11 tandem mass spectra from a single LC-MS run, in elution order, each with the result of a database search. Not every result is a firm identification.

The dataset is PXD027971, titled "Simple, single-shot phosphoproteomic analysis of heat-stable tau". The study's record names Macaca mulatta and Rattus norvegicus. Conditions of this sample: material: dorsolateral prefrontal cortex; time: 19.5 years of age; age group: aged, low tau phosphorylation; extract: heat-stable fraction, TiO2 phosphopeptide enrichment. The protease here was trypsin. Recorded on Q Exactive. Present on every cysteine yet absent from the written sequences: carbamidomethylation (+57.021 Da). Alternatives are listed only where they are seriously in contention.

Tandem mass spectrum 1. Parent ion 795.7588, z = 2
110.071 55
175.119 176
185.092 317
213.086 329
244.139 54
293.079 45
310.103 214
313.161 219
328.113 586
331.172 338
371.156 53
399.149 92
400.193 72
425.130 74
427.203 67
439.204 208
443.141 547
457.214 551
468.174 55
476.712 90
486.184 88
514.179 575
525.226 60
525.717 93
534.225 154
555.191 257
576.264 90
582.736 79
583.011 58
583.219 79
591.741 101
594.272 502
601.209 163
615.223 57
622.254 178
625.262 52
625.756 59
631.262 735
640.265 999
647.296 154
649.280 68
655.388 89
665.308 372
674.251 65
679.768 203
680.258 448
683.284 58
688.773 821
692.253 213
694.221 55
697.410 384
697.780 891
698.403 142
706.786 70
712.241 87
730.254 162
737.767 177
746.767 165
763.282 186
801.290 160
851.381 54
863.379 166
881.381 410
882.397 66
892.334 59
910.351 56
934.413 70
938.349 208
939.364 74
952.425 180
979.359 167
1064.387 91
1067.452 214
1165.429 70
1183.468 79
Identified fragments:
175.119: y1
213.086: b2
328.113: b3
443.141: b4
514.179: b5
601.209: b6
730.254: b7
801.290: b8
938.349: b9
244.139: y2-H3PO4
331.172: y3-H3PO4
555.191: y5-H3PO4
692.253: y6-H3PO4
763.282: y7-H3PO4
892.334: y8-H3PO4
979.359: y9-H3PO4
1165.429: y11-H3PO4
583.219: y11-H3PO4²⁺
310.103: b3-H2O
425.130: b4-H2O
712.241: b7-H2O
1064.387: b11-H3PO4
185.092: a2
486.184: a5
910.351: a9
746.767: prec-H3PO4²⁺
399.149: int PDDA
615.223: int PDDASE
110.071: imm H
Proposed peptide: DPDDASEAHGS(+79.97)SS(+79.97)R (confidence 75%); alternatively DPDDASEAHGS(+79.97)S(+79.97)SR (confidence 20%)
Same sequence; the site is what is uncertain.

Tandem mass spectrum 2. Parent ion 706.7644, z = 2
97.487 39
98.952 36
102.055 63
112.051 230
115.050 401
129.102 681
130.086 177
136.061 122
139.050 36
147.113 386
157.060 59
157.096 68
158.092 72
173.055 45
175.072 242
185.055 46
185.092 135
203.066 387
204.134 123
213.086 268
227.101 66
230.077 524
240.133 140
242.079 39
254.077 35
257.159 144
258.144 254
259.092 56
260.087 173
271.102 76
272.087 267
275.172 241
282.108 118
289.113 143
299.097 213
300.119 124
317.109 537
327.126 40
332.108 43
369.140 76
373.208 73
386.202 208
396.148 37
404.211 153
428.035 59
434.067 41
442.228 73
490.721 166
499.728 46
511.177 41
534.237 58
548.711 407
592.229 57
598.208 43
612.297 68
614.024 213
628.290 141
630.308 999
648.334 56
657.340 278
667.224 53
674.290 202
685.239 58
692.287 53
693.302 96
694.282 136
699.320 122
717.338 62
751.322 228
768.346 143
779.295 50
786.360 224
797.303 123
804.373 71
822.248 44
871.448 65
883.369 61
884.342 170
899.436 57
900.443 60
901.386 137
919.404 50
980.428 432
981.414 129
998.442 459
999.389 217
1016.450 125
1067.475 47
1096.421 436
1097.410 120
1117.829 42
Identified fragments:
147.113: y1
275.172: y2
404.211: y3
630.308: y5
797.303: y6
884.342: y7
1096.421: y9
548.711: y9²⁺
592.229: y10²⁺
115.050: b2
230.077: b3
317.109: b4
129.102: y1-H2O
130.086: y1-NH3
257.159: y2-H2O
258.144: y2-NH3
386.202: y3-H2O
612.297: y5-H2O
779.295: y6-H2O
786.360: y7-H3PO4
901.386: y8-H3PO4
998.442: y9-H3PO4
499.728: y9-H3PO4²⁺
299.097: b4-H2O
396.148: b5-H2O
511.177: b6-H2O
598.208: b7-H2O
685.239: b8-H3PO4
289.113: a4
157.096: int SP-CO
173.055: int GD
175.072: int DS-CO
185.055: int DS-H2O
185.092: int SP
203.066: int DS
213.086: int PD
227.101: int PE
242.079: int GDS-H2O
259.092: int EE
260.087: int GDS
282.108: int DSP-H2O
300.119: int DSP
102.055: imm E
Proposed peptide: GGDSPDSS(+79.97)PEEQK (confidence 90%); alternatively GGDSPDS(+79.97)SPEEQK (confidence 5%)
Same sequence; the site is what is uncertain.

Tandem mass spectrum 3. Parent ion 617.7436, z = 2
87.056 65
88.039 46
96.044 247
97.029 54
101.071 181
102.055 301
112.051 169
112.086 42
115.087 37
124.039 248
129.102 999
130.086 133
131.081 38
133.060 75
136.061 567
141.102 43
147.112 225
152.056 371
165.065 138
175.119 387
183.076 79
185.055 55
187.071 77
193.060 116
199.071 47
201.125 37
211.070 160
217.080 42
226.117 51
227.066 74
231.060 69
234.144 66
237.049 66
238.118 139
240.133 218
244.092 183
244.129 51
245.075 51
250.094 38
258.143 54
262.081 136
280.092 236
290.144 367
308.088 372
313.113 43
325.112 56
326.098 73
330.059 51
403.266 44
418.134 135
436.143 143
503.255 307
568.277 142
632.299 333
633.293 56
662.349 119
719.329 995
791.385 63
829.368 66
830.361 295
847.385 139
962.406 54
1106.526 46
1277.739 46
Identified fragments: nothing assigned
Proposed peptide: no peptide assigned

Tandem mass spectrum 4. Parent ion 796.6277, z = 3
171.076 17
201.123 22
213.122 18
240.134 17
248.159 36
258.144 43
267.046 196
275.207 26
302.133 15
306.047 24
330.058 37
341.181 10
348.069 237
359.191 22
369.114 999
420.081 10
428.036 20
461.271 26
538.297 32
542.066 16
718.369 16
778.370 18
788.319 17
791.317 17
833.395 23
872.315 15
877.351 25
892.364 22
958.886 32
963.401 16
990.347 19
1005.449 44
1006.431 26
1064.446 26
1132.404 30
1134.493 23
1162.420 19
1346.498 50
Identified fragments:
275.207: y2
461.271: y4
718.369: y6
833.395: y7
1005.449: y9
1134.493: y10
258.144: b3
359.191: b4
872.315: y15-H3PO4²⁺
240.134: b3-H2O
341.181: b4-H2O
Proposed peptide: TGVTSTS(+79.97)DS(+79.97)EEEGDDQEGEKK (confidence 70%); alternatively TGVTS(+79.97)TS(+79.97)DSEEEGDDQEGEKK (confidence 5%); alternatively anything else (confidence 25%)
Same sequence; the site is what is uncertain.

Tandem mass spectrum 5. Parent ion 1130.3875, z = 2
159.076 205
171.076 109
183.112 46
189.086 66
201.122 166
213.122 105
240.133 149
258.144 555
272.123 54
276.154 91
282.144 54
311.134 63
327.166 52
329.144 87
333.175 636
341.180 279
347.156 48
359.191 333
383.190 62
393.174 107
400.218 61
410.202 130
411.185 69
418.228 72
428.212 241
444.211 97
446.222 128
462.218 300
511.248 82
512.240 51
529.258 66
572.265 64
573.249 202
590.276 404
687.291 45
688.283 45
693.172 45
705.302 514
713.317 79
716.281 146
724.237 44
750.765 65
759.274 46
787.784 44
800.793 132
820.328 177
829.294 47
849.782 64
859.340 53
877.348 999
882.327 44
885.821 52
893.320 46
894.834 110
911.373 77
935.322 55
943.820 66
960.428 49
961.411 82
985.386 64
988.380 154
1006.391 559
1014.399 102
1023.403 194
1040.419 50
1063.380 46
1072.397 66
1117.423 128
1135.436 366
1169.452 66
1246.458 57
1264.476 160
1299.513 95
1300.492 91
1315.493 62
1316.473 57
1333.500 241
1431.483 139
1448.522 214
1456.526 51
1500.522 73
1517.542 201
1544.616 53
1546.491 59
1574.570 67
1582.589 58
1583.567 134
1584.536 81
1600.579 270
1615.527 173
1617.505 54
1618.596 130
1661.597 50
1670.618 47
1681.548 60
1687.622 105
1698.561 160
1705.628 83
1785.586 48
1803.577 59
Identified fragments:
276.154: y2
333.175: y3
462.218: y4
590.276: y5
705.302: y6
820.328: y7
877.348: y8
1006.391: y9
1135.436: y10
1264.476: y11
1431.483: y12
1546.491: y13
159.076: b2
258.144: b3
359.191: b4
446.222: b5
829.294: b8
444.211: y4-H2O
572.265: y5-H2O
573.249: y5-NH3
687.291: y6-H2O
859.340: y8-H2O
988.380: y9-H2O
1117.423: y10-H2O
1246.458: y11-H2O
1333.500: y12-H3PO4
1448.522: y13-H3PO4
1615.527: y14-H3PO4
240.133: b3-H2O
341.180: b4-H2O
428.212: b5-H2O
529.258: b6-H2O
418.228: a5
171.076: int TS-H2O
183.112: int VT-H2O
189.086: int TS
201.122: int VT
Proposed peptide: TGVTSTS(+79.97)DS(+79.97)EEEGDDQEGEK (confidence 80%); alternatively TGVTST(+79.97)SDS(+79.97)EEEGDDQEGEK (confidence 15%)
Same sequence; the site is what is uncertain.

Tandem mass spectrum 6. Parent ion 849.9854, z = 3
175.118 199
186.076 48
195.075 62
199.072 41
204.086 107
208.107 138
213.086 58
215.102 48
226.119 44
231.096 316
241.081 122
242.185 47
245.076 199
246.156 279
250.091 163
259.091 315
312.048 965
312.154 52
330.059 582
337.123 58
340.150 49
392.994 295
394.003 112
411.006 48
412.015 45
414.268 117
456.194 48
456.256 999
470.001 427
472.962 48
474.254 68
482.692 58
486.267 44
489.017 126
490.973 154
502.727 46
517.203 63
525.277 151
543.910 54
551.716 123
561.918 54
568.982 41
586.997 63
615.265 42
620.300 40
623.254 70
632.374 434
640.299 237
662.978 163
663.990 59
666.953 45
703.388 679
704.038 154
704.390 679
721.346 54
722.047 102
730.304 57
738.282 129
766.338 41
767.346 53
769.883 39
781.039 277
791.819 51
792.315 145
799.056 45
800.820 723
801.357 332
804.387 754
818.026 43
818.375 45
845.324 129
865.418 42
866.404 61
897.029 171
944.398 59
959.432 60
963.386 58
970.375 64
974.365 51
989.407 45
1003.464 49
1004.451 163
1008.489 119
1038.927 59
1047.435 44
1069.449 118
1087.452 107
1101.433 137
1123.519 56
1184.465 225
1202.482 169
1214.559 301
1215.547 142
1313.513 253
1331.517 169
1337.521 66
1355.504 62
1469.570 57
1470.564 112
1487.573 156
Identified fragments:
175.118: y1
456.256: y4
623.254: y5
738.282: y6
963.386: y8
259.091: b2
1087.452: b9
1202.482: b10
1331.517: b11
525.277: y5-H3PO4
640.299: y6-H3PO4
865.418: y8-H3PO4
989.407: y17-H3PO4²⁺
241.081: b2-H2O
340.150: b3-H2O
970.375: b8-H2O
1069.449: b9-H2O
1184.465: b10-H2O
1313.513: b11-H2O
1487.573: b13-H3PO4
231.096: a2
Proposed peptide: EEVDEDRDVDESS(+79.97)PQDS(+79.97)PPSR (confidence 85%); alternatively EEVDEDRDVDES(+79.97)SPQDS(+79.97)PPSR (confidence 15%)
Same sequence; the site is what is uncertain.

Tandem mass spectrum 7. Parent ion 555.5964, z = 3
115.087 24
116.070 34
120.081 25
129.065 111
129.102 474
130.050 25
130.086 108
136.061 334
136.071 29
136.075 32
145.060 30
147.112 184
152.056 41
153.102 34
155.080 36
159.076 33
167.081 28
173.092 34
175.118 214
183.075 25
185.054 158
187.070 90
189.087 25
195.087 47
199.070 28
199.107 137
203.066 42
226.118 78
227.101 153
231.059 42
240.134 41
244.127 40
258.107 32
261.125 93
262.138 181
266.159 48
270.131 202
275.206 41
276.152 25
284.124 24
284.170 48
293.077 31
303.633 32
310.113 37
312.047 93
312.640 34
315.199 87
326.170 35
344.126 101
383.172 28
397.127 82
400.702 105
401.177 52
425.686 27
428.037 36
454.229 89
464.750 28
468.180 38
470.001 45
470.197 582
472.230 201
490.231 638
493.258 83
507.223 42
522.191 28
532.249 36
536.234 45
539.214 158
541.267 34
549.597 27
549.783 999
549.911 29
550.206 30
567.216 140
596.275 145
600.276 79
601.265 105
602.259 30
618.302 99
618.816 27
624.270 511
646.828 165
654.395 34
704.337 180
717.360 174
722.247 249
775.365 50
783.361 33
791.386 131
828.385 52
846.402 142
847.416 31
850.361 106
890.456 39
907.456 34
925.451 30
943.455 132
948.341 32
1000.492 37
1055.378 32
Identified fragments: nothing assigned
Proposed peptide: not identified

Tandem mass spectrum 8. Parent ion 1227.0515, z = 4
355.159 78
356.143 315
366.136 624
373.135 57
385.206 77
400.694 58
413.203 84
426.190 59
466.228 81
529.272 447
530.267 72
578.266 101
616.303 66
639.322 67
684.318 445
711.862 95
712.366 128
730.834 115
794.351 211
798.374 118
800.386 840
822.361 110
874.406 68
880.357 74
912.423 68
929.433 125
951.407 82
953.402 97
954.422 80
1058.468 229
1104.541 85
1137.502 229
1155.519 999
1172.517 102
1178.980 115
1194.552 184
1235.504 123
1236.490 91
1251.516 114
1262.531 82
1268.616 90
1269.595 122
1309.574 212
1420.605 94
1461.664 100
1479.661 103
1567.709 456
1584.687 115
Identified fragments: nothing assigned
Proposed peptide: no peptide assigned

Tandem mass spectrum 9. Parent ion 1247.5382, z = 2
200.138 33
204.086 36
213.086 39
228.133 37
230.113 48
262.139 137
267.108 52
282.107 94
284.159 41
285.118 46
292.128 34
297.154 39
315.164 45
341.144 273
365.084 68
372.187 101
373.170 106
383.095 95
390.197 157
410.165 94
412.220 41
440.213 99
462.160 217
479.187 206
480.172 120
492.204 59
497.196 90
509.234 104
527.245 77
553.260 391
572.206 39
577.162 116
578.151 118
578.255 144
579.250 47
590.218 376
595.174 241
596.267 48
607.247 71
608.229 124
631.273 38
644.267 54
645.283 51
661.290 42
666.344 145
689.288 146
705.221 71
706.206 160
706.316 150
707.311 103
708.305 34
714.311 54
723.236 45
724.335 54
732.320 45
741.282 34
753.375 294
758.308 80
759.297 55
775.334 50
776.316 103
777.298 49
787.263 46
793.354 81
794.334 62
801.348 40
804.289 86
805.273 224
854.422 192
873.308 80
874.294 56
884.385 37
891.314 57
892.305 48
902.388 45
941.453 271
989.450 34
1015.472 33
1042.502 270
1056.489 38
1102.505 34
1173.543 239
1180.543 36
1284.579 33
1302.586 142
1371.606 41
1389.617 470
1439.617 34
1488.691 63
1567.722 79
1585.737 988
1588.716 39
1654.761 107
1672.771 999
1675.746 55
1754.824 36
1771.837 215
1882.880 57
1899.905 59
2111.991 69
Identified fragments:
262.139: y2
390.197: y3
553.260: y4
666.344: y5
753.375: y6
854.422: y7
941.453: y8
1042.502: y9
1173.543: y10
1302.586: y11
1389.617: y12
1488.691: y13
1585.737: y14
1672.771: y15
1771.837: y16
1899.905: y17
2111.991: y19
1056.489: y19²⁺
383.095: b3
595.174: b5
723.236: b6
372.187: y3-H2O
373.170: y3-NH3
1284.579: y11-H2O
1371.606: y12-H2O
1567.722: y14-H2O
1654.761: y15-H2O
1754.824: y16-NH3
1882.880: y17-NH3
285.118: b3-H3PO4
365.084: b3-H2O
497.196: b5-H3PO4
577.162: b5-H2O
578.151: b5-NH3
705.221: b6-H2O
706.206: b6-NH3
804.289: b7-H2O
805.273: b7-NH3
891.314: b8-H2O
892.305: b8-NH3
200.138: int QV-CO
213.086: int PD
228.133: int QV
284.159: int VSP
292.128: int YQ
297.154: int QVS-H2O
315.164: int QVS
341.144: int PDQ
412.220: int QVSP
440.213: int PDQV
527.245: int PDQVS
Proposed peptide: QSS(+79.97)PDQVSPVSEMTSTSLYQDK (confidence 80%); alternatively QS(+79.97)SPDQVSPVSEMTSTSLYQDK (confidence 20%)
Same sequence; the site is what is uncertain.

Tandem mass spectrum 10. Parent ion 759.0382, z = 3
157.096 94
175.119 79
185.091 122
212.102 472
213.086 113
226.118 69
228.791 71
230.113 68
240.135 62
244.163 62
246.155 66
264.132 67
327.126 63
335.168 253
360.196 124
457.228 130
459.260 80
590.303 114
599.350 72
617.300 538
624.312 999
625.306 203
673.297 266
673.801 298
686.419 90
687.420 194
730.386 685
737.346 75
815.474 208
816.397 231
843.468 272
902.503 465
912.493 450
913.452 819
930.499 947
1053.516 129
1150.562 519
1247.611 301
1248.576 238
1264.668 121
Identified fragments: nothing assigned
Proposed peptide: no peptide assigned

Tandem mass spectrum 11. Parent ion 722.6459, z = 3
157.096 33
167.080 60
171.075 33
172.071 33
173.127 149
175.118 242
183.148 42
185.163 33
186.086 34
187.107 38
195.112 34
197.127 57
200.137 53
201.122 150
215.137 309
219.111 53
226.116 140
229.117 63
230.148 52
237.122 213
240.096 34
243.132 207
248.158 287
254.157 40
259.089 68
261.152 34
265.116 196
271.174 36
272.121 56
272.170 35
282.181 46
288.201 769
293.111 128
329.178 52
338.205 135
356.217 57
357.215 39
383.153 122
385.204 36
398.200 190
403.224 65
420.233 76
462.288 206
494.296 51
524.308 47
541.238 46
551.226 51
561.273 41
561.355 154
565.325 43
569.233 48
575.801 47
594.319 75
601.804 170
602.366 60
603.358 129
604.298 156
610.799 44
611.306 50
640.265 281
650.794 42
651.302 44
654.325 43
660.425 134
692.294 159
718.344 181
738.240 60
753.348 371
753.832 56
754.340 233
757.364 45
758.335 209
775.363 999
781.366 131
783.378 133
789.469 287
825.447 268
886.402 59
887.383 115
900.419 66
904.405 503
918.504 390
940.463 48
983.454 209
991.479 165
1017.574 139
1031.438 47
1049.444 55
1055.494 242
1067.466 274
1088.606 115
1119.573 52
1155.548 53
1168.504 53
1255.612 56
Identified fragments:
175.118: y1
288.201: y2
403.224: y3
604.298: y5
718.344: y6
775.363: y7
904.405: y8
1067.466: y9
1168.504: y10
738.240: b6
271.174: y2-NH3
757.364: y7-H2O
758.335: y7-NH3
886.402: y8-H2O
887.383: y8-NH3
1049.444: y9-H2O
167.080: b2-H3PO4
383.153: b4-H3PO4
569.233: b5-H3PO4
640.265: b6-H3PO4
753.348: b7-H3PO4
900.419: b8-H3PO4
Proposed peptide: S(+79.97)PTDWALFTYEGNSNDIR (confidence 98%)